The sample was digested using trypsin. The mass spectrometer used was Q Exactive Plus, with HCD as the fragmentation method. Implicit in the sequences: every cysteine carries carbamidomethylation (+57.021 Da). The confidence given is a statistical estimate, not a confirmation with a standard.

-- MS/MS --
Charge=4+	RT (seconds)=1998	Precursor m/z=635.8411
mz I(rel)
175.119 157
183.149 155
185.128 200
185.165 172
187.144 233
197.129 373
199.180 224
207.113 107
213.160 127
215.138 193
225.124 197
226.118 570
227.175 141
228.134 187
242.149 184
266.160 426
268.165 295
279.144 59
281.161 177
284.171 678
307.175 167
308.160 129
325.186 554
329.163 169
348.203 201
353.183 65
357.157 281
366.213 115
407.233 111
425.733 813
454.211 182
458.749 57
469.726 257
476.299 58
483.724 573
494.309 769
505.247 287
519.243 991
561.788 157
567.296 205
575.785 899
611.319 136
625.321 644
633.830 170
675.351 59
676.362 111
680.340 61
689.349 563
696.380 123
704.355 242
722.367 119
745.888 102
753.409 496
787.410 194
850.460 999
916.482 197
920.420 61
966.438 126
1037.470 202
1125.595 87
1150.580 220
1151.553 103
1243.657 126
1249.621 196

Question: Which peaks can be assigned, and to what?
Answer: 284.171 [y2], 494.309 [y4], 696.380 [y6], 753.409 [y7], 850.460 [y8], 425.733 [y8²⁺], 215.138 [b2], 966.438 [b9], 483.724 [b9²⁺], 1037.470 [b10], 519.243 [b10²⁺], 1150.580 [b11], 575.785 [b11²⁺], 1249.621 [b12], 625.321 [b12²⁺], 689.349 [b13²⁺], 745.888 [b14²⁺], 266.160 [y2-H2O], 476.299 [y4-H2O], 197.129 [b2-H2O], 268.165 [b3-H2O], 680.340 [b13-H2O²⁺], 787.410 [b15-H2O²⁺], 187.144 [a2], 185.128 [int. AL], 185.165 [int. LV-CO], 213.160 [int. LV], 226.118 [int. PGA], 228.134 [int. VQ], 242.149 [int. QL], 325.186 [int. VPGA], 348.203 [int. PIH], 357.157 [int. PGAM], 454.211 [int. PGAMP], 567.296 [int. PGAMPI]

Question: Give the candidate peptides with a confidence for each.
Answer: LTAYHEGGHALVQLTVPGAMPIHK
Estimated confidence: 99%
Alternative assignments: none in contention

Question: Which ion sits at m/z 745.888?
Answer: Assignment for m/z 745.888: b14²⁺, i.e. the first 14 residues (LTAYHEGGHALVQL), charge 2+.